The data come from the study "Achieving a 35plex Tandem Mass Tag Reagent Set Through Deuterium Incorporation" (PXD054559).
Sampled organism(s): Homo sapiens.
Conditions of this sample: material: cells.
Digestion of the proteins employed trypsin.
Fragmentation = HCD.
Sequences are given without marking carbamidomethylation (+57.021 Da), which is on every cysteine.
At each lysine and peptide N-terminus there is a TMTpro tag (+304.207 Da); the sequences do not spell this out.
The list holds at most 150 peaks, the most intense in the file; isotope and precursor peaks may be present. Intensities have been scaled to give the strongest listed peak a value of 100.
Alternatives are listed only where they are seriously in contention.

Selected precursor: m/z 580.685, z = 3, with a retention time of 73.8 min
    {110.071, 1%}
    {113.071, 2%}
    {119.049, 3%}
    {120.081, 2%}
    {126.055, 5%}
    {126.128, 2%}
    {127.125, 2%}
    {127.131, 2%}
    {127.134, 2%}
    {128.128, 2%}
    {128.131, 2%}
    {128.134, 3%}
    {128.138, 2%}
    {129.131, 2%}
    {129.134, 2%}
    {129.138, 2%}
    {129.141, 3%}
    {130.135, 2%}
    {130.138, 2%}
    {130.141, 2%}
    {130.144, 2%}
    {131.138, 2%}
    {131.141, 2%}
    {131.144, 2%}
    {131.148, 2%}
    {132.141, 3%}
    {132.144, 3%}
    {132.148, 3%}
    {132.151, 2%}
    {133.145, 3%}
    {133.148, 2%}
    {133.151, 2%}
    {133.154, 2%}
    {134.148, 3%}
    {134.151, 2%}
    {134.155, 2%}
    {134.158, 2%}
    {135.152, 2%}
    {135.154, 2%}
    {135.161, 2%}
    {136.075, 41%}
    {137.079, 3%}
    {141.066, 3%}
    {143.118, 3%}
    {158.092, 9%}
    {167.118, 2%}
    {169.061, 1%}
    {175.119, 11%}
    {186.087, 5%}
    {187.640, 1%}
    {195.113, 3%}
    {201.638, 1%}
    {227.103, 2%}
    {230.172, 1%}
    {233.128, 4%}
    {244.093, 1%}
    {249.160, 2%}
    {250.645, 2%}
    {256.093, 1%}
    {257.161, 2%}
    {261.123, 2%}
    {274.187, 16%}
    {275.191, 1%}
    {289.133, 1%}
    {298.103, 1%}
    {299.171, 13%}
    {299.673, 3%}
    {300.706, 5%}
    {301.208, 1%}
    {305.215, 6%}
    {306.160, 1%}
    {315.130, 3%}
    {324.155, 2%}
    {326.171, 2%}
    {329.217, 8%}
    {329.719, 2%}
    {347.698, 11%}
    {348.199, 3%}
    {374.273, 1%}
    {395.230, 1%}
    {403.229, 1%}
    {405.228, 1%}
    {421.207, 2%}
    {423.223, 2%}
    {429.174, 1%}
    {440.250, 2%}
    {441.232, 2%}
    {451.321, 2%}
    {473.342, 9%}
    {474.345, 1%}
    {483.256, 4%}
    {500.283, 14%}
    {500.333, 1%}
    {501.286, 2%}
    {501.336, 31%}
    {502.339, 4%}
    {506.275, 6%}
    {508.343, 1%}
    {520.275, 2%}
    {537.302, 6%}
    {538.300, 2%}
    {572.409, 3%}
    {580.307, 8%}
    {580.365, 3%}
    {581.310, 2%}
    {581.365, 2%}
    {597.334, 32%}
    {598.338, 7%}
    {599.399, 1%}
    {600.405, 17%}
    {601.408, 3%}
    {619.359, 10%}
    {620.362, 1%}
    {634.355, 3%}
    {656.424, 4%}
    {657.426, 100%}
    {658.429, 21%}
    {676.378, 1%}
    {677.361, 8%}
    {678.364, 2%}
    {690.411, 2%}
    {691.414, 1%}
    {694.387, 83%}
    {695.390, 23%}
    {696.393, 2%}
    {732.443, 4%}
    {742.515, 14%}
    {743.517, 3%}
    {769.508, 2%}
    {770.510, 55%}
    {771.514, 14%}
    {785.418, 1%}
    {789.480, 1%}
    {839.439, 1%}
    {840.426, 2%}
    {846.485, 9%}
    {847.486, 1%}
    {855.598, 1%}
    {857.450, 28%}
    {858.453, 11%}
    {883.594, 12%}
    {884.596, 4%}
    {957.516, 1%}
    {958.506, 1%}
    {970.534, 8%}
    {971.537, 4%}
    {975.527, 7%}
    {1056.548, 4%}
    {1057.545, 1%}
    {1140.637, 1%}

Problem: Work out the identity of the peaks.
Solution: 126.13 (reporter ion); 127.13 (reporter ion); 127.13 (reporter ion); 127.13 (reporter ion); 128.13 (reporter ion); 128.13 (reporter ion); 128.13 (reporter ion); 128.14 (reporter ion); 129.13 (reporter ion); 129.13 (reporter ion); 129.14 (reporter ion); 129.14 (reporter ion); 130.14 (reporter ion); 130.14 (reporter ion); 130.14 (reporter ion); 130.14 (reporter ion); 131.14 (reporter ion); 131.14 (reporter ion); 131.14 (reporter ion); 131.15 (reporter ion); 132.14 (reporter ion); 132.14 (reporter ion); 132.15 (reporter ion); 132.15 (reporter ion); 133.15 (reporter ion); 133.15 (reporter ion); 133.15 (reporter ion); 133.15 (reporter ion); 134.15 (reporter ion); 134.15 (reporter ion); 134.16 (reporter ion); 134.16 (reporter ion); 135.15 (reporter ion); 135.15 (reporter ion); 135.16 (reporter ion); 136.08 (immonium Y); 137.08 (immonium Y isotope); 158.09 (y1-NH3); 167.12 (int. PP-CO); 175.12 (y1); 195.11 (int. PP); 227.10 (int. PE); 233.13 (int. YP-CO); 250.65 (y4 2+); 257.16 (y2-NH3); 261.12 (int. YP); 274.19 (y2); 275.19 (y2 isotope); 299.17 (y5 2+); 299.67 (y5 2+ isotope); 305.22 (intact tag); 324.16 (int. PPE); 326.17 (int. PEV); 347.70 (y6 2+); 348.20 (y6 2+ isotope); 374.27 (a1); 403.23 (y3); 421.21 (int. PPPE); 423.22 (int. PPEV); 473.34 (a2); 474.35 (a2 isotope); 483.26 (y4-NH3); 500.28 (y4); 501.29 (y4 isotope); 501.34 (b2); 502.34 (b2 isotope); 520.28 (int. PPPEV); 572.41 (a3); 597.33 (y5); 598.34 (y5 isotope); 600.41 (b3); 601.41 (b3 isotope); 657.43 (b4); 658.43 (b4 isotope); 676.38 (y6-H2O); 677.36 (y6-NH3); 678.36 (y6-NH3 isotope); 694.39 (y6); 695.39 (y6 isotope); 696.39 (y6 2nd isotope); 742.52 (a5); 743.52 (a5 isotope); 770.51 (b5); 771.51 (b5 isotope); 839.44 (y7-H2O); 840.43 (y7-NH3); 855.60 (a6); 857.45 (y7); 858.45 (y7 isotope); 883.59 (b6); 884.60 (b6 isotope); 970.53 (y8); 971.54 (y8 isotope); 1140.64 (y10)

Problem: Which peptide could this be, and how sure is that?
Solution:
  PVVGIIYPPPEVR | 99%